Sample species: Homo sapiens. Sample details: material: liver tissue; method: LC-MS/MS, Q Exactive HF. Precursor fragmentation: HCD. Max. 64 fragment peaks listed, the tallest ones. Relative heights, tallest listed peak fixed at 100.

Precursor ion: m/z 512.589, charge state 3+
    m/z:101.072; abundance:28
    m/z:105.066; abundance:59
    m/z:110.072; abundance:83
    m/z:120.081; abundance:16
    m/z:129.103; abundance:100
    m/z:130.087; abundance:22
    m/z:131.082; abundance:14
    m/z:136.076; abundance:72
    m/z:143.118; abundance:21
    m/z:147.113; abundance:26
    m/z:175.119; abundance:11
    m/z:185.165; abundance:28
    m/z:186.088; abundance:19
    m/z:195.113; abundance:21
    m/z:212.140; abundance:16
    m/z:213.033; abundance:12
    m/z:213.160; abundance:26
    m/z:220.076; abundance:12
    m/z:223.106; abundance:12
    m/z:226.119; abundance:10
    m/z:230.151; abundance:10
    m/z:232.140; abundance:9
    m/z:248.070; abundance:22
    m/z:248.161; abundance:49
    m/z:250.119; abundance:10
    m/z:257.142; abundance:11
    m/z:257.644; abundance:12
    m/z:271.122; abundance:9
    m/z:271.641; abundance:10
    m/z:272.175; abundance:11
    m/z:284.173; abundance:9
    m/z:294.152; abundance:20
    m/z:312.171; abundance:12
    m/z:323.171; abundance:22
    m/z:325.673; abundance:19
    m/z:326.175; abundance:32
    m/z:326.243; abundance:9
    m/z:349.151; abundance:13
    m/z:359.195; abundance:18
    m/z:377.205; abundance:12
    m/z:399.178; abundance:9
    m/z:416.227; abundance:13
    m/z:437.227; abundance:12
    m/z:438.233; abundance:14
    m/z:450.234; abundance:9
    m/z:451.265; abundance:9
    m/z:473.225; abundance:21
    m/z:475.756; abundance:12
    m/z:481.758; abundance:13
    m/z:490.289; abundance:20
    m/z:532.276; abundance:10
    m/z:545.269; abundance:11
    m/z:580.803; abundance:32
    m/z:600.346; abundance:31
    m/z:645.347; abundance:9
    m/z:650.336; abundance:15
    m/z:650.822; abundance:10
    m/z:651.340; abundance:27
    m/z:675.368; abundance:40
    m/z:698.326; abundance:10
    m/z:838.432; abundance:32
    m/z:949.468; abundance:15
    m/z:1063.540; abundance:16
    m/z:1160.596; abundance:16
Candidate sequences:
#1 SC[Carbamidomethyl]KPPQYGQLETK | 99%
Chemical formula: C66H106N18O22S
Theoretical neutral mass: 1534.7450 Da
Intensity explained: 45%
Cleavages seen: 9 of 12
Organism: Homo sapiens
Residues whose order the peaks leave open: S1-C2, P5-Q6, G8-Q9
Peak assignments:
    m/z:101.072; abundance:28; annotation:immonium Q
    m/z:105.066; abundance:59; annotation:unknown
    m/z:110.072; abundance:83; annotation:unknown
    m/z:120.081; abundance:16; annotation:unknown
    m/z:129.103; abundance:100; annotation:y1-H2O
    m/z:130.087; abundance:22; annotation:y1-NH3
    m/z:131.082; abundance:14; annotation:unknown
    m/z:136.076; abundance:72; annotation:immonium Y
    m/z:143.118; abundance:21; annotation:unknown
    m/z:147.113; abundance:26; annotation:y1
    m/z:175.119; abundance:11; annotation:unknown
    m/z:185.165; abundance:28; annotation:unknown
    m/z:186.088; abundance:19; annotation:unknown
    m/z:195.113; abundance:21; annotation:unknown
    m/z:212.140; abundance:16; annotation:unknown
    m/z:213.033; abundance:12; annotation:unknown
    m/z:213.160; abundance:26; annotation:unknown
    m/z:220.076; abundance:12; annotation:a2
    m/z:223.106; abundance:12; annotation:unknown
    m/z:226.119; abundance:10; annotation:unknown
    m/z:230.151; abundance:10; annotation:y2-H2O
    m/z:232.140; abundance:9; annotation:unknown
    m/z:248.070; abundance:22; annotation:b2
    m/z:248.161; abundance:49; annotation:y2
    m/z:250.119; abundance:10; annotation:unknown
    m/z:257.142; abundance:11; annotation:unknown
    m/z:257.644; abundance:12; annotation:unknown
    m/z:271.122; abundance:9; annotation:unknown
    m/z:271.641; abundance:10; annotation:unknown
    m/z:272.175; abundance:11; annotation:unknown
    m/z:284.173; abundance:9; annotation:unknown
    m/z:294.152; abundance:20; annotation:unknown
    m/z:312.171; abundance:12; annotation:unknown
    m/z:323.171; abundance:22; annotation:int. PPQ
    m/z:325.673; abundance:19; annotation:unknown
    m/z:326.175; abundance:32; annotation:unknown
    m/z:326.243; abundance:9; annotation:unknown
    m/z:349.151; abundance:13; annotation:int. QYG
    m/z:359.195; abundance:18; annotation:y3-H2O
    m/z:377.205; abundance:12; annotation:y3
    m/z:399.178; abundance:9; annotation:unknown
    m/z:416.227; abundance:13; annotation:unknown
    m/z:437.227; abundance:12; annotation:unknown
    m/z:438.233; abundance:14; annotation:unknown
    m/z:450.234; abundance:9; annotation:unknown
    m/z:451.265; abundance:9; annotation:int. KPPQ
    m/z:473.225; abundance:21; annotation:unknown
    m/z:475.756; abundance:12; annotation:unknown
    m/z:481.758; abundance:13; annotation:unknown
    m/z:490.289; abundance:20; annotation:y4
    m/z:532.276; abundance:10; annotation:y9++
    m/z:545.269; abundance:11; annotation:unknown
    m/z:580.803; abundance:32; annotation:y10++
    m/z:600.346; abundance:31; annotation:unknown
    m/z:645.347; abundance:9; annotation:unknown
    m/z:650.336; abundance:15; annotation:unknown
    m/z:650.822; abundance:10; annotation:unknown
    m/z:651.340; abundance:27; annotation:unknown
    m/z:675.368; abundance:40; annotation:y6
    m/z:698.326; abundance:10; annotation:b6
    m/z:838.432; abundance:32; annotation:y7
    m/z:949.468; abundance:15; annotation:y8-NH3
    m/z:1063.540; abundance:16; annotation:y9
    m/z:1160.596; abundance:16; annotation:y10